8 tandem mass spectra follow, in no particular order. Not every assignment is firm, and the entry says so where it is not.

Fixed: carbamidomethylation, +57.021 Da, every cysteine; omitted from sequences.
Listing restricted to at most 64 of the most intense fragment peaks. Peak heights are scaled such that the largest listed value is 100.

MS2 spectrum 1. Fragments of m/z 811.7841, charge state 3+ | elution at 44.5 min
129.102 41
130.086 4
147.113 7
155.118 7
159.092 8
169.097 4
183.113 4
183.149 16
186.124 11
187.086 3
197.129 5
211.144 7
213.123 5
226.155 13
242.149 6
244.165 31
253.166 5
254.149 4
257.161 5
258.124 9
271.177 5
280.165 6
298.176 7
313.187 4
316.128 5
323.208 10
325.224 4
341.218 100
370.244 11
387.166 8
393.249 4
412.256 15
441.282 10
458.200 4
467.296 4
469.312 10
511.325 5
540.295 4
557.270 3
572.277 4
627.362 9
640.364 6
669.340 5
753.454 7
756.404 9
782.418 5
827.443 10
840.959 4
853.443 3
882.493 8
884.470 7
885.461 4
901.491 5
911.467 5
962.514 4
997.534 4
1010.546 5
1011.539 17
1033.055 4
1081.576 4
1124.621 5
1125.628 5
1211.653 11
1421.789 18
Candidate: KAAVAWEAGKPLSIEEIEVAPPK (99%)
PTMs: none | Monoisotopic mass: 2432.3315 Da | Mass error: -0.4 ppm | Source protein: Alcohol dehydrogenase class-3 (ADH5, P11766) | Neutral mass: 2432.330 Da | Order not shown by the fragments: K1-A3, P11-L12
Fragment assignments:
129.102 41 y1-H2O
130.086 4 y1-NH3
147.113 7 y1
155.118 7 ?
159.092 8 imm W
169.097 4 int. AP
183.113 4 b2-NH3
183.149 16 int. PL-CO
186.124 11 int. GK
187.086 3 ?
197.129 5 ?
211.144 7 int. PL
213.123 5 ?
226.155 13 y2-H2O
242.149 6 int. AAV
244.165 31 y2
253.166 5 b3-H2O
254.149 4 b3-NH3
257.161 5 int. AGK
258.124 9 int. AW
271.177 5 b3
280.165 6 int. PLS-H2O
298.176 7 int. PLS
313.187 4 int. AAVA
316.128 5 int. WE
323.208 10 y3-H2O
325.224 4 ?
341.218 100 y3
370.244 11 b4
387.166 8 int. AWE
393.249 4 ?
412.256 15 y4
441.282 10 b5
458.200 4 int. AWEA
467.296 4 ?
469.312 10 ?
511.325 5 y5
540.295 4 ?
557.270 3 ?
572.277 4 ?
627.362 9 b6
640.364 6 y6
669.340 5 ?
753.454 7 y7
756.404 9 b7
782.418 5 ?
827.443 10 b8
840.959 4 b16^2
853.443 3 ?
882.493 8 y8
884.470 7 b9
885.461 4 ?
901.491 5 ?
911.467 5 ?
962.514 4 ?
997.534 4 ?
1010.546 5 ?
1011.539 17 y9
1033.055 4 ?
1081.576 4 ?
1124.621 5 y10
1125.628 5 y10 M+1
1211.653 11 y11
1421.789 18 y13

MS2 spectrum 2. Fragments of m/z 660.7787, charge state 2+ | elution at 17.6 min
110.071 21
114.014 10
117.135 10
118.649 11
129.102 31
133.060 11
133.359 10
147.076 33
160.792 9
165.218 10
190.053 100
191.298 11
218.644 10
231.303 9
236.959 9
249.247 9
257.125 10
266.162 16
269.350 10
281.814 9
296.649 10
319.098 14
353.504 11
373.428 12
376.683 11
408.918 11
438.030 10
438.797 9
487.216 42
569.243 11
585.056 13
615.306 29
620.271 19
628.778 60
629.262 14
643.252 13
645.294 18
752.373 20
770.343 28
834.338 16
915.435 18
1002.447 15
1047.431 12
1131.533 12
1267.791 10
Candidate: (+42.01)-M(+15.99)ESYHKPDQQ (99%)
PTMs: acetylation on the N-terminus and oxidation on M1 | Monoisotopic mass: 1319.5452 Da | Mass error: -1.8 ppm | Source protein: Transketolase (TKT, P29401) | Neutral mass: 1319.543 Da | Order not shown by the fragments: P7-Q9
Fragment assignments:
110.071 21 imm H
114.014 10 ?
117.135 10 ?
118.649 11 ?
129.102 31 ?
133.060 11 ?
133.359 10 ?
147.076 33 y1
160.792 9 ?
165.218 10 ?
190.053 100 b1
191.298 11 ?
218.644 10 ?
231.303 9 ?
236.959 9 ?
249.247 9 ?
257.125 10 y2-H2O
266.162 16 int. HK
269.350 10 ?
281.814 9 ?
296.649 10 ?
319.098 14 b2
353.504 11 ?
373.428 12 ?
376.683 11 y6^2
408.918 11 ?
438.030 10 ?
438.797 9 ?
487.216 42 y4
569.243 11 ?
585.056 13 ?
615.306 29 y5
620.271 19 ?
628.778 60 precursor-CH4SO^2
629.262 14 ?
643.252 13 ?
645.294 18 ?
752.373 20 y6
770.343 28 b6-CH4SO
834.338 16 b6
915.435 18 y7
1002.447 15 y8
1047.431 12 ?
1131.533 12 ?
1267.791 10 ?

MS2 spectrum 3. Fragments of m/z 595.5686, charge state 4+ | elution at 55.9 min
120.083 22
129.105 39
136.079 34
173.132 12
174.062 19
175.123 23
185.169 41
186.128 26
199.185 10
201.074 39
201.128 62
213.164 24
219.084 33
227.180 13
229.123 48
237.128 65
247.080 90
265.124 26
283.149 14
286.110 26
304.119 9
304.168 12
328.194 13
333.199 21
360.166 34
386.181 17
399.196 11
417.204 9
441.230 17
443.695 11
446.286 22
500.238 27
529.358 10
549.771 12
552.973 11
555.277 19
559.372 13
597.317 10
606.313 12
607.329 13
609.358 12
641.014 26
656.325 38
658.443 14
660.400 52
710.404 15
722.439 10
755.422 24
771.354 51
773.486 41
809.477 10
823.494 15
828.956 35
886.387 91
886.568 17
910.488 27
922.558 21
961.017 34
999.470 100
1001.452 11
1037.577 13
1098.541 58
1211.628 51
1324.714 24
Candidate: (+42.01)-CRRRDIRILVLDDTNHER (60%)
Neutral mass: 2378.245 Da
Fragment assignments:
120.083 22 ?
129.105 39 ?
136.079 34 ?
173.132 12 ?
174.062 19 ?
175.123 23 ?
185.169 41 ?
186.128 26 ?
199.185 10 ?
201.074 39 ?
201.128 62 ?
213.164 24 ?
219.084 33 ?
227.180 13 ?
229.123 48 ?
237.128 65 ?
247.080 90 ?
265.124 26 ?
283.149 14 ?
286.110 26 ?
304.119 9 ?
304.168 12 y2
328.194 13 ?
333.199 21 ?
360.166 34 ?
386.181 17 ?
399.196 11 ?
417.204 9 ?
441.230 17 b6-H2O^2
443.695 11 ?
446.286 22 ?
500.238 27 ?
529.358 10 ?
549.771 12 y9^2
552.973 11 ?
555.277 19 ?
559.372 13 ?
597.317 10 ?
606.313 12 y10^2
607.329 13 ?
609.358 12 ?
641.014 26 ?
656.325 38 ?
658.443 14 ?
660.400 52 ?
710.404 15 ?
722.439 10 ?
755.422 24 ?
771.354 51 ?
773.486 41 ?
809.477 10 ?
823.494 15 ?
828.956 35 ?
886.387 91 ?
886.568 17 ?
910.488 27 ?
922.558 21 ?
961.017 34 b15-H2O^2
999.470 100 ?
1001.452 11 ?
1037.577 13 ?
1098.541 58 ?
1211.628 51 ?
1324.714 24 ?

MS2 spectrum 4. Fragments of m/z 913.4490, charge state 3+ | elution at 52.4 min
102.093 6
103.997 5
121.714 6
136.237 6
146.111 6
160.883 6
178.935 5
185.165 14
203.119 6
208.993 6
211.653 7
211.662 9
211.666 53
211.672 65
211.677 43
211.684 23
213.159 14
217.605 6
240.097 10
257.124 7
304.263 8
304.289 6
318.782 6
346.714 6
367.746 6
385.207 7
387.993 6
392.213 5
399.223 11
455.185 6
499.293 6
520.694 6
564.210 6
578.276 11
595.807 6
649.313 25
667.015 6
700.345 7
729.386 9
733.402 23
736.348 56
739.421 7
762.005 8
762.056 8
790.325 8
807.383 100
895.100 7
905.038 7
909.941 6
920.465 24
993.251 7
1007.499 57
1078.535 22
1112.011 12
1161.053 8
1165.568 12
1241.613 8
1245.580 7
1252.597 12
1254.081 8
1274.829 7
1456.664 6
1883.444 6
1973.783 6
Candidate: (+42.01)-SESKVLGEVGKQDSSSASLASAGESTGK (85%)
PTMs: acetylation on the N-terminus | Monoisotopic mass: 2737.3254 Da | Mass error: -0.1 ppm | Source protein: NK-tumor recognition protein (NKTR, P30414) | Neutral mass: 2737.325 Da | Order not shown by the fragments: S1-S14, G23-E24, S25-K28
Fragment assignments:
102.093 6 ?
103.997 5 ?
121.714 6 ?
136.237 6 ?
146.111 6 ?
160.883 6 ?
178.935 5 ?
185.165 14 ?
203.119 6 ?
208.993 6 ?
211.653 7 ?
211.662 9 ?
211.666 53 ?
211.672 65 ?
211.677 43 ?
211.684 23 ?
213.159 14 ?
217.605 6 ?
240.097 10 ?
257.124 7 ?
304.263 8 ?
304.289 6 ?
318.782 6 ?
346.714 6 ?
367.746 6 ?
385.207 7 ?
387.993 6 ?
392.213 5 y4
399.223 11 int. VLGE
455.185 6 ?
499.293 6 ?
520.694 6 ?
564.210 6 ?
578.276 11 y6
595.807 6 ?
649.313 25 y7
667.015 6 ?
700.345 7 ?
729.386 9 ?
733.402 23 ?
736.348 56 y8
739.421 7 ?
762.005 8 ?
762.056 8 ?
790.325 8 ?
807.383 100 y9
895.100 7 ?
905.038 7 ?
909.941 6 b18^2
920.465 24 y10
993.251 7 ?
1007.499 57 y11
1078.535 22 y12
1112.011 12 ?
1161.053 8 ?
1165.568 12 y13
1241.613 8 ?
1245.580 7 ?
1252.597 12 y14
1254.081 8 ?
1274.829 7 ?
1456.664 6 ?
1883.444 6 ?
1973.783 6 ?

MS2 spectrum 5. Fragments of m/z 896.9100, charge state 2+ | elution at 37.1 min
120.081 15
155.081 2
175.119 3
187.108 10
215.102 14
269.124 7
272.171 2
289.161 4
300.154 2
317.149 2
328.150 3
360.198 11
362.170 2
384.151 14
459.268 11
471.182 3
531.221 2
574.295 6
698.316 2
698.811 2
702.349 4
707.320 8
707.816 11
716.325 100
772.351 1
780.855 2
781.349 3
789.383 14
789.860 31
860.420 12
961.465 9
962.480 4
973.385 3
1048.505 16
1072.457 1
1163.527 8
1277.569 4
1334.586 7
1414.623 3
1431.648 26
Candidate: DVFPGNDSTASQDVANR (99%)
PTMs: none | Monoisotopic mass: 1791.8024 Da | Mass error: +1.7 ppm | Source protein: Protein kinase C alpha type (PRKCA, P17252) | Neutral mass: 1791.805 Da | Order not shown by the fragments: D1-V2
Fragment assignments:
120.081 15 imm F
155.081 2 int. PG
175.119 3 y1
187.108 10 a2
215.102 14 b2
269.124 7 int. PGN
272.171 2 ?
289.161 4 y2
300.154 2 ?
317.149 2 ?
328.150 3 ?
360.198 11 y3
362.170 2 b3
384.151 14 int. PGND
459.268 11 y4
471.182 3 int. PGNDS
531.221 2 ?
574.295 6 y5
698.316 2 ?
698.811 2 ?
702.349 4 y6
707.320 8 y14-H2O^2
707.816 11 y14-NH3^2
716.325 100 y14^2
772.351 1 y7-NH3
780.855 2 y15-H2O^2
781.349 3 y15-NH3^2
789.383 14 y7
789.860 31 y15^2
860.420 12 y8
961.465 9 y9
962.480 4 ?
973.385 3 ?
1048.505 16 y10
1072.457 1 ?
1163.527 8 y11
1277.569 4 y12
1334.586 7 y13
1414.623 3 y14-NH3
1431.648 26 y14

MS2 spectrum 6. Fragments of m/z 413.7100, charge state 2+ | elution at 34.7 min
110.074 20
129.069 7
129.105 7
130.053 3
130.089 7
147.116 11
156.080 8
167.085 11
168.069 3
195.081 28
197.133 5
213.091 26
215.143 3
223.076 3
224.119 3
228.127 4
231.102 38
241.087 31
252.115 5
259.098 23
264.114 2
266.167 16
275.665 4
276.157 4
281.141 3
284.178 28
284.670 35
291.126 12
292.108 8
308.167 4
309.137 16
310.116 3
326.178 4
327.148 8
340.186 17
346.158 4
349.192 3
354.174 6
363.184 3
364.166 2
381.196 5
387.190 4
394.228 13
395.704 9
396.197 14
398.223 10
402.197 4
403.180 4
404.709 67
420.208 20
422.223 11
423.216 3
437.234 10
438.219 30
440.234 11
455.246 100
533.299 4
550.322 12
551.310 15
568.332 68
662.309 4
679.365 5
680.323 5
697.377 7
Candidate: EELGNHK (60%)
Neutral mass: 825.405 Da
Fragment assignments:
110.074 20 imm H
129.069 7 ?
129.105 7 ?
130.053 3 ?
130.089 7 ?
147.116 11 y1
156.080 8 ?
167.085 11 ?
168.069 3 ?
195.081 28 ?
197.133 5 ?
213.091 26 ?
215.143 3 ?
223.076 3 ?
224.119 3 ?
228.127 4 ?
231.102 38 ?
241.087 31 ?
252.115 5 ?
259.098 23 ?
264.114 2 ?
266.167 16 ?
275.665 4 ?
276.157 4 ?
281.141 3 ?
284.178 28 ?
284.670 35 ?
291.126 12 ?
292.108 8 ?
308.167 4 ?
309.137 16 ?
310.116 3 ?
326.178 4 ?
327.148 8 ?
340.186 17 y6-H2O^2
346.158 4 ?
349.192 3 ?
354.174 6 ?
363.184 3 ?
364.166 2 ?
381.196 5 ?
387.190 4 ?
394.228 13 ?
395.704 9 ?
396.197 14 ?
398.223 10 ?
402.197 4 ?
403.180 4 ?
404.709 67 ?
420.208 20 ?
422.223 11 ?
423.216 3 ?
437.234 10 ?
438.219 30 ?
440.234 11 ?
455.246 100 ?
533.299 4 ?
550.322 12 ?
551.310 15 ?
568.332 68 ?
662.309 4 ?
679.365 5 y6-H2O
680.323 5 y6-NH3
697.377 7 ?

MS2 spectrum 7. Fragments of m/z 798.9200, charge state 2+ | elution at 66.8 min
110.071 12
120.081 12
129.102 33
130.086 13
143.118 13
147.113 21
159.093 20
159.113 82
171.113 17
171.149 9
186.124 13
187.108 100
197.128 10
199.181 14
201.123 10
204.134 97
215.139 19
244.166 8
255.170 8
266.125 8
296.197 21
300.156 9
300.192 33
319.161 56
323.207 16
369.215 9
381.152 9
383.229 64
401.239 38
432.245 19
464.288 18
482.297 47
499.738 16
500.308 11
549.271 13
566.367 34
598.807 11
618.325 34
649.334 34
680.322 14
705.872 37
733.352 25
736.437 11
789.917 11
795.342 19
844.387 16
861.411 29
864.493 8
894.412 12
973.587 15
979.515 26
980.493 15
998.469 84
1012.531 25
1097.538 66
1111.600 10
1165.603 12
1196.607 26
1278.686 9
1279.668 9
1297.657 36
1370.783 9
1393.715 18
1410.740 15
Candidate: SVLTVVHQDWLN(+0.98)GK (99%)
PTMs: deamidation on N12 | Monoisotopic mass: 1595.8308 Da | Mass error: -3.3 ppm | Source protein: Immunoglobulin heavy constant gamma 2 (IGHG2, P01859) | Neutral mass: 1595.825 Da | Order not shown by the fragments: S1-V2
Fragment assignments:
110.071 12 imm H
120.081 12 ?
129.102 33 y1-H2O
130.086 13 y1-NH3
143.118 13 ?
147.113 21 y1
159.093 20 imm W
159.113 82 a2
171.113 17 ?
171.149 9 ?
186.124 13 y2-H2O
187.108 100 b2
197.128 10 int. LT-H2O
199.181 14 ?
201.123 10 int. TV
204.134 97 y2
215.139 19 int. LT
244.166 8 ?
255.170 8 ?
266.125 8 int. HQ
296.197 21 ?
300.156 9 ?
300.192 33 b3
319.161 56 y3
323.207 16 ?
369.215 9 ?
381.152 9 int. HQD
383.229 64 b4-H2O
401.239 38 b4
432.245 19 y4
464.288 18 ?
482.297 47 b5-H2O
499.738 16 y8^2
500.308 11 b5
549.271 13 y9^2
566.367 34 ?
598.807 11 y10^2
618.325 34 y5
649.334 34 y11^2
680.322 14 ?
705.872 37 y12^2
733.352 25 y6
736.437 11 b7
789.917 11 precursor-H2O^2
795.342 19 ?
844.387 16 y7-NH3
861.411 29 y7
864.493 8 b8
894.412 12 ?
973.587 15 ?
979.515 26 b9
980.493 15 ?
998.469 84 y8
1012.531 25 ?
1097.538 66 y9
1111.600 10 ?
1165.603 12 b10
1196.607 26 y10
1278.686 9 b11
1279.668 9 ?
1297.657 36 y11
1370.783 9 ?
1393.715 18 b12
1410.740 15 y12

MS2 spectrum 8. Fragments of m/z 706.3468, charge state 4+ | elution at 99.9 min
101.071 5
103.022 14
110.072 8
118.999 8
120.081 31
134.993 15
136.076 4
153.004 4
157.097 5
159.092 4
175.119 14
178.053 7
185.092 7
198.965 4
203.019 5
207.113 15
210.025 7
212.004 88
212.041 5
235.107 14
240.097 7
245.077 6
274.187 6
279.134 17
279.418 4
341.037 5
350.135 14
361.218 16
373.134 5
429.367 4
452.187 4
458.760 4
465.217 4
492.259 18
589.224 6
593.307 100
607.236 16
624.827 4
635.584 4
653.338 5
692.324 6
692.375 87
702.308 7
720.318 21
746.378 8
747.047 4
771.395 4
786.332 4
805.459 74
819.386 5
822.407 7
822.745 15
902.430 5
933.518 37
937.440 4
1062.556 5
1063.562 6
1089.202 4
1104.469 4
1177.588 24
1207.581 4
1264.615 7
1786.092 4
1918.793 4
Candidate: PHHAAGGLHFDDRFSDEQLVTMSVR (90%)
PTMs: none | Monoisotopic mass: 2821.3354 Da | Mass error: +8.0 ppm | Source protein: Transcription factor Maf (MAF, O75444) | Neutral mass: 2821.358 Da | Order not shown by the fragments: P1-F14
Fragment assignments:
101.071 5 imm Q
103.022 14 ?
110.072 8 imm H
118.999 8 ?
120.081 31 imm F
134.993 15 ?
136.076 4 ?
153.004 4 ?
157.097 5 ?
159.092 4 ?
175.119 14 y1
178.053 7 ?
185.092 7 ?
198.965 4 ?
203.019 5 ?
207.113 15 int. FS-CO
210.025 7 ?
212.004 88 ?
212.041 5 ?
235.107 14 int. FS
240.097 7 ?
245.077 6 int. DE
274.187 6 y2
279.134 17 ?
279.418 4 ?
341.037 5 ?
350.135 14 int. FSD
361.218 16 y3
373.134 5 int. DEQ
429.367 4 ?
452.187 4 ?
458.760 4 ?
465.217 4 ?
492.259 18 y4
589.224 6 ?
593.307 100 y5
607.236 16 ?
624.827 4 ?
635.584 4 ?
653.338 5 ?
692.324 6 ?
692.375 87 y6
702.308 7 ?
720.318 21 ?
746.378 8 ?
747.047 4 ?
771.395 4 ?
786.332 4 ?
805.459 74 y7
819.386 5 ?
822.407 7 ?
822.745 15 ?
902.430 5 ?
933.518 37 y8
937.440 4 ?
1062.556 5 y9
1063.562 6 y9 M+1
1089.202 4 ?
1104.469 4 ?
1177.588 24 y10
1207.581 4 ?
1264.615 7 y11
1786.092 4 ?
1918.793 4 ?

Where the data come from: Sample species: Homo sapiens. Fragmentation = HCD.